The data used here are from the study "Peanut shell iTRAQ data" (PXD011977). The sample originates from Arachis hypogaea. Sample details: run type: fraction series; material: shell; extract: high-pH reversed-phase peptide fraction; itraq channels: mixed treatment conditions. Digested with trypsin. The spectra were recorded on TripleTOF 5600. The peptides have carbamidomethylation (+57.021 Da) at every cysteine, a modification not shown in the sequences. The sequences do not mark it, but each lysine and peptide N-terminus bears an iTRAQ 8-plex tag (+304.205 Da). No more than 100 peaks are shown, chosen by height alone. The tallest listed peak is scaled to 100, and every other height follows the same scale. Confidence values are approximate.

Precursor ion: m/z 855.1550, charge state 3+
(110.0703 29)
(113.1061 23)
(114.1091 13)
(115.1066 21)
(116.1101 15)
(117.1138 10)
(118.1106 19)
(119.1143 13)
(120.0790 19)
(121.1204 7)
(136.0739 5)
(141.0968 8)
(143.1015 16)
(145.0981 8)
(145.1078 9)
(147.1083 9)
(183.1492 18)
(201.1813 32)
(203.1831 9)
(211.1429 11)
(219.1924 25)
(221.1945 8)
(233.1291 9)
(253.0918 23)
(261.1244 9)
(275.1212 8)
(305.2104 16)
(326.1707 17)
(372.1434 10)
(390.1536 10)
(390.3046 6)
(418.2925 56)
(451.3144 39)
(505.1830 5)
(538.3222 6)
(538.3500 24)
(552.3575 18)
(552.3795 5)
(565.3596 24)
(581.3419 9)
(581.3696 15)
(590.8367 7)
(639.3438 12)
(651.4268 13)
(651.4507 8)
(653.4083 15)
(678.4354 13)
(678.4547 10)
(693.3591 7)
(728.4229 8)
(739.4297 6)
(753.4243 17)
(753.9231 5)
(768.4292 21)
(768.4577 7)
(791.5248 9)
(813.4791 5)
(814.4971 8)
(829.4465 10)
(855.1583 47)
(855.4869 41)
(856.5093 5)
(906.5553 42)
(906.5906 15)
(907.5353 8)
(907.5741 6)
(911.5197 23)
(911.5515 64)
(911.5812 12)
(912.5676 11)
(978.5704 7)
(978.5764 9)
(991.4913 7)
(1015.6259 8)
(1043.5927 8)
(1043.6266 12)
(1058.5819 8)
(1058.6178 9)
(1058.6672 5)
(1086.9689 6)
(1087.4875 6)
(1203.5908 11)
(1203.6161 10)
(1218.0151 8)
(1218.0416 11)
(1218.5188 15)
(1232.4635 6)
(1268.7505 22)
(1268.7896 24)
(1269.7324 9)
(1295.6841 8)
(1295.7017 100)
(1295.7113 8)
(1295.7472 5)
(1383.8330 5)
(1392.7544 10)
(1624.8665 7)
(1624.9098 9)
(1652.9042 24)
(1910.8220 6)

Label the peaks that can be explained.
451.3144 y1, 538.3500 y2, 651.4268 y3, 814.4971 y4, 911.5515 y5, 1058.6178 y6, 1268.7505 y8, 829.4465 y11++, 418.2925 b1, 565.3596 b2, 678.4547 b3, 791.5248 b4, 906.5553 b5, 1043.6266 b6, 590.8367 b7++, 1295.7017 b8, 1392.7544 b9, 753.4243 b10++, 1652.9042 b11, 639.3438 b8-H2O++, 390.3046 a1, 1015.6259 a6, 1624.9098 a11, 855.1583 parent+++, 183.1492 int(PL-CO), 211.1429 int(PL), 233.1291 int(PY-CO), 253.0918 int(DH), 261.1244 int(PY), 326.1707 int(DPL), 390.1536 int(DHH), 110.0703 Imm-H, 136.0739 Imm-Y, 305.2104 cleaved tag, 113.1061 reporter, 114.1091 reporter, 115.1066 reporter, 116.1101 reporter, 117.1138 reporter, 118.1106 reporter, 119.1143 reporter, 121.1204 reporter, 753.9231 b10++ isotope, 855.4869 parent+++ isotope

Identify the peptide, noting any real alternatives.
LFILDHHDPLFPYLSK (0.99)